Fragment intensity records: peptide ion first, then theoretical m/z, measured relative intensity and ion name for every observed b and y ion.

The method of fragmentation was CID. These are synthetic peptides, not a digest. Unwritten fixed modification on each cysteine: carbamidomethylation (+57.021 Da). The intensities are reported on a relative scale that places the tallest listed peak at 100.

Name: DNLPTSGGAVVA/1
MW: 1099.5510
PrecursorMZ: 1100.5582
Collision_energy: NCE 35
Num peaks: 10
560.304 1 y7+
628.294 1 b6+
685.315 4 b7+
742.337 1 b8+
758.404 28 y9+
813.374 15 b9+
871.488 6 y10+
912.442 69 b10+
985.531 2 y11+
1011.511 100 b11+

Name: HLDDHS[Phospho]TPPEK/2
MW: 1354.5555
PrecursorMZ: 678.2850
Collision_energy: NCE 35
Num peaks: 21
251.150 32 b2+
366.177 9 b3+
369.657 5 y6++
373.208 14 y3+
438.187 7 y7++
443.658 1 b7++
470.261 100 y4+
481.204 50 b4+
495.700 7 y8++
540.711 4 b9++
571.309 31 y5+
605.232 58 b10++
609.756 20 y10++
618.263 32 b5+
738.307 7 y6+
875.366 20 y7+
886.309 18 b7+
990.393 21 y8+
1080.415 2 b9+
1105.420 29 y9+
1218.504 2 y10+

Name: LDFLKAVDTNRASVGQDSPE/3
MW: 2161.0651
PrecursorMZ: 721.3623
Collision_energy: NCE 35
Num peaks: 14
245.113 12 y2+
332.145 2 y3+
630.794 2 y12++
632.252 6 y6+
637.349 2 b11++
672.867 6 b12++
688.403 1 b6+
765.917 17 b14++
794.428 3 b15++
818.353 1 y8+
858.457 10 b16++
915.971 11 b17++
959.487 100 b18++
967.484 2 y18++

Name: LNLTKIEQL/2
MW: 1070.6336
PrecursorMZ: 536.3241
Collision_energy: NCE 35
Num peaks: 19
228.134 75 b2+
260.160 19 y2+
341.218 31 b3+
342.226 4 b6++
389.203 9 y3+
406.747 6 b7++
422.761 9 y7++
442.266 17 b4+
470.777 75 b8++
479.782 15 y8++
502.287 14 y4+
570.361 10 b5+
630.382 27 y5+
683.445 17 b6+
731.430 86 y6+
812.488 49 b7+
844.514 100 y7+
940.546 28 b8+
958.557 11 y8+

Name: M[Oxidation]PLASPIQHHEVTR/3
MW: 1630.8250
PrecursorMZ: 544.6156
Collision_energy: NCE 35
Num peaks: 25
245.095 15 b2+
276.167 9 y2+
321.172 9 y5++
358.180 17 b3+
375.235 6 y3+
389.701 13 y6++
429.217 13 b4+
453.731 6 y7++
496.255 9 b9++
504.278 15 y4+
510.273 7 y8++
516.249 6 b5+
558.799 37 y9++
564.785 4 b10++
602.315 100 y10++
629.306 33 b11++
637.834 81 y11++
641.337 20 y5+
694.376 89 y12++
726.385 2 b7+
729.364 4 b13++
742.902 59 y13++
778.395 11 y6+
854.444 4 b8+
906.454 4 y7+

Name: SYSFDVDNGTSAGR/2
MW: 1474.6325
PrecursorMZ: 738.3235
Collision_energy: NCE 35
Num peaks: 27
232.140 10 y2+
251.103 7 b2+
303.178 8 y3+
338.135 10 b3+
390.210 28 y4+
485.203 2 b4+
491.257 9 y5+
496.226 1 y10++
548.279 26 y6+
569.760 6 y11++
600.230 28 b5+
613.276 67 y12++
662.322 26 y7+
694.807 5 y13++
699.298 28 b6+
777.349 100 y8+
814.325 14 b7+
876.417 35 y9+
928.368 8 b8+
985.390 5 b9+
991.444 51 y10+
1086.438 12 b10+
1138.512 25 y11+
1173.469 6 b11+
1225.544 34 y12+
1244.507 9 b12+
1301.528 3 b13+

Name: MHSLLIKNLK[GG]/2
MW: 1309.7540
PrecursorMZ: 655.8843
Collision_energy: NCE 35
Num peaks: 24
261.156 34 y1+
269.107 74 b2+
348.199 3 b6++
356.139 24 b3+
365.235 1 y5++
374.240 14 y2+
412.247 2 b7++
421.777 1 y6++
469.223 16 b4+
478.319 3 y7++
488.283 20 y3+
521.835 3 y8++
525.810 7 b9++
582.307 66 b5+
590.364 41 y9++
616.378 70 y4+
695.391 59 b6+
729.462 76 y5+
823.486 11 b7+
842.546 45 y6+
937.529 13 b8+
955.630 55 y7+
1042.662 100 y8+
1050.613 48 b9+